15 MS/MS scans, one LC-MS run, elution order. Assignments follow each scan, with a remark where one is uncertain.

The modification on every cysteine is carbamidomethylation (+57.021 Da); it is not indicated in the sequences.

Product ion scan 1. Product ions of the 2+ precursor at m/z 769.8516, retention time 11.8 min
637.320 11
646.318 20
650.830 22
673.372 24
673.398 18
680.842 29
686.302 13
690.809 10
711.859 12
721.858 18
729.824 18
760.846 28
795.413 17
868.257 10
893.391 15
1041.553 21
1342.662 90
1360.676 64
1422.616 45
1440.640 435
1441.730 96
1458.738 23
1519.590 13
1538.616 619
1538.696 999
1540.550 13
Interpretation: VGSAAPSRS[Phospho]PSETGR
Confidence: 0.40
Other possibilities: VGSAAPS[Phospho]RSPSETGR [0.15]; something else [0.45]
Marked peaks (first sequence): 646.318: y6, 760.846: parent-H2O++, 795.413: b9-H3PO4, 893.391: b9, 1422.616: y14-NH3, 1538.696: parent

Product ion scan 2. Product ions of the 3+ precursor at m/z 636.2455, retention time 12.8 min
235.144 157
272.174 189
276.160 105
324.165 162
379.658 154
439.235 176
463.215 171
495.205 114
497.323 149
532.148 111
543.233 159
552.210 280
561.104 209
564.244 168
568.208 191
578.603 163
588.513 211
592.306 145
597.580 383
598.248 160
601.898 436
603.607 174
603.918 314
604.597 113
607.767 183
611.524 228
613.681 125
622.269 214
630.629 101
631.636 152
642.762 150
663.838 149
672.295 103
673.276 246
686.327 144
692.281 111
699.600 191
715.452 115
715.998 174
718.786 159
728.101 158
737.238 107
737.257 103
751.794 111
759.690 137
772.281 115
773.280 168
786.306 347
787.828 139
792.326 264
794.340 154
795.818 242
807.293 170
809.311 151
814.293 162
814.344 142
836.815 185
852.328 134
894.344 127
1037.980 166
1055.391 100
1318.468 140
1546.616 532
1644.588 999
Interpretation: YVTKPNS[Phospho]DDEDDGDEK
Confidence: 0.80
Other possibilities: something else [0.20]
Marked peaks: 235.144: a2, 276.160: y2, 772.281: y13++, 807.293: y7, 814.293: y14-NH3++, 1546.616: y14-H3PO4, 1644.588: y14

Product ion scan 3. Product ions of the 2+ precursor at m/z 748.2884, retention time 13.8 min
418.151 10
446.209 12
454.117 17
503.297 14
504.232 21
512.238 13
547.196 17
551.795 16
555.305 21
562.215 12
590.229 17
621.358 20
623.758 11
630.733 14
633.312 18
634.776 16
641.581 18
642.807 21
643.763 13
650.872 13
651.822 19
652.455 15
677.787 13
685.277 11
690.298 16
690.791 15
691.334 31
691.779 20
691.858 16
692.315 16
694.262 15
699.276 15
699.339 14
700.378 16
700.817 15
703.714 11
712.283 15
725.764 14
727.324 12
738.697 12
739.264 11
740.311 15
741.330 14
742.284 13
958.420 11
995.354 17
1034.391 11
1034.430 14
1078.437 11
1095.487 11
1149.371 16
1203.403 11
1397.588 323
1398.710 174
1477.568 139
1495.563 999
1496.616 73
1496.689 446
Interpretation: HLS[Phospho]EGTNSY[Phospho]ATR
Confidence: 0.80
Other possibilities: HLS[Phospho]EGTNS[Phospho]YATR [0.05]; something else [0.15]
Marked peaks (first sequence): 418.151: b3, 547.196: b4, 590.229: y4, 1078.437: y9, 1149.371: b9, 1203.403: b10-NH3, 1495.563: parent

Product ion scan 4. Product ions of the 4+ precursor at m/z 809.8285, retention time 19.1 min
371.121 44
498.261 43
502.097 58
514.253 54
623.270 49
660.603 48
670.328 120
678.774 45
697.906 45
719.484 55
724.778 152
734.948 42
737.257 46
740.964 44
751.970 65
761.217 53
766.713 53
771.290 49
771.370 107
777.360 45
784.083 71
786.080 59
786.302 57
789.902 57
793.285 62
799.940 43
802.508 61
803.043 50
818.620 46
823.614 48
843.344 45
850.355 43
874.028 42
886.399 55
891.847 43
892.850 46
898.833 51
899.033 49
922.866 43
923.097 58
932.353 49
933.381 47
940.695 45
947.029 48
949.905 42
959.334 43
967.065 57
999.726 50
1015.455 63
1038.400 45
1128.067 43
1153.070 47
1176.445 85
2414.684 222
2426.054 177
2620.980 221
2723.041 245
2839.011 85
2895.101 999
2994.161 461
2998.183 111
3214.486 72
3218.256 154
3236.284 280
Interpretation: ELVGDTGSQEGDHEPSGS[Phospho]ETEEDTSSSPHR
Confidence: 0.65
Other possibilities: ELVGDTGSQEGDHEPS[Phospho]GSETEEDTSSSPHR [0.15]; something else [0.20]
Marked peaks (first sequence): 514.253: b5, 623.270: y11++, 670.328: y6, 678.774: y12-H2O++, 771.290: y13++, 771.370: y7, 886.399: y8, 891.847: y16++, 922.866: b18-H2O++, 1015.455: y9, 1038.400: b20-NH3++, 2723.041: y25, 2895.101: y27, 2994.161: y28, 3236.284: parent

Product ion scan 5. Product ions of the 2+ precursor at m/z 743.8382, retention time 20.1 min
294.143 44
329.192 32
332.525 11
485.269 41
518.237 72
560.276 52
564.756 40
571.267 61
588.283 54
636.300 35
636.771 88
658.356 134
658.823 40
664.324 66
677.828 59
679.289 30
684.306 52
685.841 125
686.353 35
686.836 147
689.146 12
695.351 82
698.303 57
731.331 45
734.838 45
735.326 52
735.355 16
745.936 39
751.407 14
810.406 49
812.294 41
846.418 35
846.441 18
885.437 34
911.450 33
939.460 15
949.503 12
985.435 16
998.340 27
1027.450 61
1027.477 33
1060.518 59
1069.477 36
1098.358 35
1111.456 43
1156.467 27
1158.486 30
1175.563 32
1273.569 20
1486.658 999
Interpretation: TLNMT[Phospho]TSPEEKR
Confidence: 0.45
Other possibilities: TLNMTTS[Phospho]PEEKR [0.40]; something else [0.15]
Marked peaks (first sequence): 636.771: y10++, 658.356: y5, 684.306: y11-H2O++, 734.838: parent-H2O++, 735.326: parent-NH3++, 812.294: b7-NH3, 846.441: y7, 1027.450: y8, 1060.518: y9-H3PO4, 1158.486: y9, 1486.658: parent

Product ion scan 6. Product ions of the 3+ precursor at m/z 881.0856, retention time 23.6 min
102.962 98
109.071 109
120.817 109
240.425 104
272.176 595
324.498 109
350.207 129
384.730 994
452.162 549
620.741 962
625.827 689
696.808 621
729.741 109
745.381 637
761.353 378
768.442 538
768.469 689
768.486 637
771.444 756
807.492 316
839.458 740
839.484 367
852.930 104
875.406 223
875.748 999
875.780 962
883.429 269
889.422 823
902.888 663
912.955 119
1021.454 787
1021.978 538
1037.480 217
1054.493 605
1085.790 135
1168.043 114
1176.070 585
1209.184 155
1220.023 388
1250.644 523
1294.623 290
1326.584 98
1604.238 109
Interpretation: TEQEAAQRAS[Phospho]PAAPADGAAPAQPSIR
Confidence: 0.35
Other possibilities: T[Phospho]EQEAAQRASPAAPADGAAPAQPSIR [0.25]; something else [0.40]
Marked peaks (first sequence): 625.827: y13++, 745.381: y16++, 768.442: y7, 839.484: y8, 875.406: parent-NH3+++, 1021.454: b21++, 1054.493: b10-H3PO4, 1250.644: y13

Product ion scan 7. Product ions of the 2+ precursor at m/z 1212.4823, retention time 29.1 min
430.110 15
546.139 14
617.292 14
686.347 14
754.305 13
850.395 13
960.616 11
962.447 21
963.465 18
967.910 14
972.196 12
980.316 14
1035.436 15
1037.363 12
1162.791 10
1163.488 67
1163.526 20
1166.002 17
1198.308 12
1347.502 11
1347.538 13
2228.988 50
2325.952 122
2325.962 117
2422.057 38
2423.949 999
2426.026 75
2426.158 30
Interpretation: SCDELS[Phospho]PVS[Phospho]PTQGGYPSEPTR
Confidence: 0.30
Other possibilities: S[Phospho]CDELSPVS[Phospho]PTQGGYPSEPTR [0.20]; S[Phospho]CDELS[Phospho]PVSPTQGGYPSEPTR [0.05]; something else [0.45]
Marked peaks (first sequence): 686.347: y6, 963.465: y9, 1037.363: b9-H3PO4, 1163.488: parent-H3PO4++, 2423.949: parent

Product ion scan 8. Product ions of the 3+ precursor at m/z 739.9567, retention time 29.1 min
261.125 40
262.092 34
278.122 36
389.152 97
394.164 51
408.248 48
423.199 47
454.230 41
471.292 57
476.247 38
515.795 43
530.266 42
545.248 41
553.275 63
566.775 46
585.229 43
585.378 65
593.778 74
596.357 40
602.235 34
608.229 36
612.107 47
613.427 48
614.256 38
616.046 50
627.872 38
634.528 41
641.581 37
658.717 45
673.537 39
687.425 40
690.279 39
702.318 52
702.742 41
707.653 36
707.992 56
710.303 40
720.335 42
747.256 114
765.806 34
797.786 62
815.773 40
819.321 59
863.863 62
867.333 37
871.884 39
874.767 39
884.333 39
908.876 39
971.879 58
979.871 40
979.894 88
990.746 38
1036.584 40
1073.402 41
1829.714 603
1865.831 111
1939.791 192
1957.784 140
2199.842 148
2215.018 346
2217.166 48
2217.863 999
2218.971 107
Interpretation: MEQPFYHDDSY[Phospho]TATGYGR
Confidence: 0.70
Other possibilities: MEQPFY[Phospho]HDDSYTATGYGR [0.20]; something else [0.10]
Marked peaks (first sequence): 389.152: b3, 553.275: y5, 747.256: b11++, 797.786: b12++, 1829.714: y15, 1939.791: y16-H2O, 1957.784: y16, 2217.863: parent

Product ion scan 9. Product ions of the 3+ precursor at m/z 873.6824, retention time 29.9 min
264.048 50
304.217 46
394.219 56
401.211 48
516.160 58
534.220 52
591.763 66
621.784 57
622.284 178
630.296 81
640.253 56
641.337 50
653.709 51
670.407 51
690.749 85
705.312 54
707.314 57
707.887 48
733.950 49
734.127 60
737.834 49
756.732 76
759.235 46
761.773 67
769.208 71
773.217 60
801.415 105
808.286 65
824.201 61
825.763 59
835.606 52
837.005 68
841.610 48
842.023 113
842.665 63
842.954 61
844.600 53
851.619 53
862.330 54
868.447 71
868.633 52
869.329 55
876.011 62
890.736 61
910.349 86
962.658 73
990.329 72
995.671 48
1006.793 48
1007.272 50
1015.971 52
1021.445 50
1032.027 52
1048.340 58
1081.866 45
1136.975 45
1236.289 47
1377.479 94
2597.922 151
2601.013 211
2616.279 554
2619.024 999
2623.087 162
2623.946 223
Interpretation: KQHY[Phospho]LS[Phospho]SEDEPDDNPDVLDSR
Confidence: 0.25
Other possibilities: KQHY[Phospho]LSS[Phospho]EDEPDDNPDVLDSR [0.20]; KQHYLS[Phospho]S[Phospho]EDEPDDNPDVLDSR [0.10]; something else [0.45]
Marked peaks (first sequence): 394.219: b3, 401.211: y7++, 621.784: y11++, 640.253: b10-H3PO4++, 801.415: y7, 1377.479: b10, 2619.024: parent

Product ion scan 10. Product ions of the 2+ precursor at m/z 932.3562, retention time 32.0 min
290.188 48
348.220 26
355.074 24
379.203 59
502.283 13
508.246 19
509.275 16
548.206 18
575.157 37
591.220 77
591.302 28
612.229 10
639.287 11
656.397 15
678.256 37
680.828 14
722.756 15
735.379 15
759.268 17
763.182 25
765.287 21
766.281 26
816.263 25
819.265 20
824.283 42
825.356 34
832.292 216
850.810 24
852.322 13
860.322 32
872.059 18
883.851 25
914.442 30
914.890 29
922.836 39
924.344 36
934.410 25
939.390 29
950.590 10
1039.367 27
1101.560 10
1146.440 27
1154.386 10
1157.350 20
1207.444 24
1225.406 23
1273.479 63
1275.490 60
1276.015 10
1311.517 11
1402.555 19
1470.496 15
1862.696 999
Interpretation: TVFY[Phospho]SSCNDAMEMTK
Confidence: 0.99
Other possibilities: none close
Marked peaks: 379.203: y3, 508.246: y4, 591.220: b4, 639.287: y5, 678.256: b5, 765.287: b6, 825.356: y7, 832.292: y13++, 939.390: y8, 1039.367: b8, 1154.386: b9, 1225.406: b10, 1273.479: y11

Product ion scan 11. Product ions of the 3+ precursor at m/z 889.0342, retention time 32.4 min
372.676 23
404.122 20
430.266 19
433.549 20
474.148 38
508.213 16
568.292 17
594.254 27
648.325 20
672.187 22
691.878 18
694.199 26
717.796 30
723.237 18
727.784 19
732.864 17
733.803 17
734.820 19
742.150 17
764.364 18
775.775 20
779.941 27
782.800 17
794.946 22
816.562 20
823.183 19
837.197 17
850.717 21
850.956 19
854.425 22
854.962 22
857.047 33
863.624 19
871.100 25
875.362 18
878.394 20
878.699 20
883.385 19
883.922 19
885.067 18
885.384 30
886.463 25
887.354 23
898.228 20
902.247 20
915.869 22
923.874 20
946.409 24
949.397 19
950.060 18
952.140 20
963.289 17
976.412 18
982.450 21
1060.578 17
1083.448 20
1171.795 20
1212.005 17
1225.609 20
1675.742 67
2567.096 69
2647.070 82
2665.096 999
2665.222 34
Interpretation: QDDDLNCEPLS[Phospho]PHNIT[Phospho]PEPVSK
Confidence: 0.60
Other possibilities: something else [0.40]
Marked peaks: 430.266: y4, 474.148: b4, 1675.742: y14, 2665.096: parent

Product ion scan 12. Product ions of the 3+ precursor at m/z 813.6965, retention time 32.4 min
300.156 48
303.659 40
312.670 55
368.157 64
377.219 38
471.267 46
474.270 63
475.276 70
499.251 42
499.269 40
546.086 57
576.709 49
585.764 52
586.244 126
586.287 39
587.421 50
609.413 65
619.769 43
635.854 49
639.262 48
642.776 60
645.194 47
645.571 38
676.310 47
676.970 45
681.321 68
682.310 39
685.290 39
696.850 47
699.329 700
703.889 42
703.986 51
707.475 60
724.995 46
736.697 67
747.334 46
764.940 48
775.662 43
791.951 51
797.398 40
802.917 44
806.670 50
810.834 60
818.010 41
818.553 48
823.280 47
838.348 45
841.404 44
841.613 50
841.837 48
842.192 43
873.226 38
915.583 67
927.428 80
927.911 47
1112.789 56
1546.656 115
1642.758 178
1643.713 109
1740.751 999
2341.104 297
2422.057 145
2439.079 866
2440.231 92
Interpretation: AEEQQLPPPLSPPS[Phospho]PST[Phospho]PNHR
Confidence: 0.40
Other possibilities: AEEQQLPPPLSPPSPS[Phospho]T[Phospho]PNHR [0.20]; AEEQQLPPPLS[Phospho]PPSPST[Phospho]PNHR [0.20]; AEEQQLPPPLSPPS[Phospho]PS[Phospho]TPNHR [0.05]; something else [0.15]
Marked peaks (first sequence): 303.659: y5-H3PO4++, 499.251: internal EQQL, 576.709: y9++, 586.244: b5, 619.769: y11-H3PO4++, 676.310: y12-H3PO4++, 681.321: b6-H2O, 682.310: b6-NH3, 699.329: b6, 703.986: y18+++, 927.428: y16++, 1546.656: y13, 1642.758: y15-H3PO4, 1643.713: y14, 1740.751: y15, 2439.079: parent

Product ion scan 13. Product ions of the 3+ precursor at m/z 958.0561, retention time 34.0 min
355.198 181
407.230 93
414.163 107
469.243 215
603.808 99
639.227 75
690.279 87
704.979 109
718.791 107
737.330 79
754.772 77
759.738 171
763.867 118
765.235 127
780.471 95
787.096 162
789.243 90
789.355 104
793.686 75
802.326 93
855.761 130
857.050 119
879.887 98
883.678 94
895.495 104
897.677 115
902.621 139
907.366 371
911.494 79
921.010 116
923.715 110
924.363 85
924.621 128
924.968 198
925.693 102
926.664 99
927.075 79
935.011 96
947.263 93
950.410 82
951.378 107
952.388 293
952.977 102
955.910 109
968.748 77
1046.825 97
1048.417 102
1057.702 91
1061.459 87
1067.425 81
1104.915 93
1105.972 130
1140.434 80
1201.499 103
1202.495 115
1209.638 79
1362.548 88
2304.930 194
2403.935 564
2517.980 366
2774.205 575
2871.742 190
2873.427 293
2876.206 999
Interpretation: GPSLNPVLDYDHGSRSQES[Phospho]GY[Phospho]YDR
Confidence: 0.10
Other possibilities: GPSLNPVLDYDHGSRSQES[Phospho]GYY[Phospho]DR [0.10]; GPSLNPVLDY[Phospho]DHGSRSQESGY[Phospho]YDR [0.10]; GPSLNPVLDY[Phospho]DHGSRSQESGYY[Phospho]DR [0.05]; something else [0.65]
Marked peaks (first sequence): 355.198: b4, 469.243: b5, 802.326: y13-H3PO4++, 952.388: parent-NH3+++, 1201.499: b21-H2O++, 2403.935: y19, 2517.980: y20

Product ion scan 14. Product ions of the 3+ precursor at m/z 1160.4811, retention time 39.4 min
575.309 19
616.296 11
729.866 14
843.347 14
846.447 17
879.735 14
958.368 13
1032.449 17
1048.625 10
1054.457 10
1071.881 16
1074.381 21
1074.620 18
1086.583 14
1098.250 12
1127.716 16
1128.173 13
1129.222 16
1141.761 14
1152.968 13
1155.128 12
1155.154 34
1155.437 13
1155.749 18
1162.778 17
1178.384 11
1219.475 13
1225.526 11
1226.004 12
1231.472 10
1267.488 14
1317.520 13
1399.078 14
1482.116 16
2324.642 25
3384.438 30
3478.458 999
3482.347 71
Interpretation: DHGFEVASTSPEDES[Phospho]PGSNPEPDATPFQEGLR
Confidence: 0.20
Other possibilities: DHGFEVASTSPEDESPGSNPEPDAT[Phospho]PFQEGLR [0.20]; DHGFEVASTSPEDESPGS[Phospho]NPEPDATPFQEGLR [0.10]; something else [0.50]
Marked peaks (first sequence): 846.447: y7, 1054.457: y19++, 1231.472: b23++, 1317.520: b25++

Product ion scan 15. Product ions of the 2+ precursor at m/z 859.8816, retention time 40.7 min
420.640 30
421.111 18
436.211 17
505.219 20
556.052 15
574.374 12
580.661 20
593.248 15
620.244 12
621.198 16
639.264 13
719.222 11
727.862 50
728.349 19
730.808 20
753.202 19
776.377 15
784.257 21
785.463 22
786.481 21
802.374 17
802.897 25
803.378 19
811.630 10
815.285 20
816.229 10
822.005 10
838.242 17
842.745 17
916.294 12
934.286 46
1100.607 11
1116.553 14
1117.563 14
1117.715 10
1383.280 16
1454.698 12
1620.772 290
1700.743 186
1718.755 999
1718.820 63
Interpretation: S[Phospho]PNSHDSEPWTLLR
Confidence: 0.90
Other possibilities: none close
Marked peaks: 505.219: b5-H3PO4, 620.244: b6-H3PO4, 727.862: y12++, 776.377: y13++, 785.463: y6, 916.294: b8-H2O, 934.286: b8, 1116.553: y9, 1117.563: y9 iso1, 1454.698: y12, 1718.755: parent

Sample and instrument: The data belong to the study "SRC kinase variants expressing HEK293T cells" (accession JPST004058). Organism of origin: Homo sapiens. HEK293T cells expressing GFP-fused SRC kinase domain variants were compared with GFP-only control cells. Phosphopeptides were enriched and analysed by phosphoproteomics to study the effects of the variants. Lysate digested with EasyPep Mini kit; phosphopeptides enriched with High-Select TiO2 kit; LC-MS/MS. Conditions of this sample: strain: HEK293T; material: cell lysate; extract: TiO2 phosphopeptide enrichment. The peptides come from proteins digested with trypsin.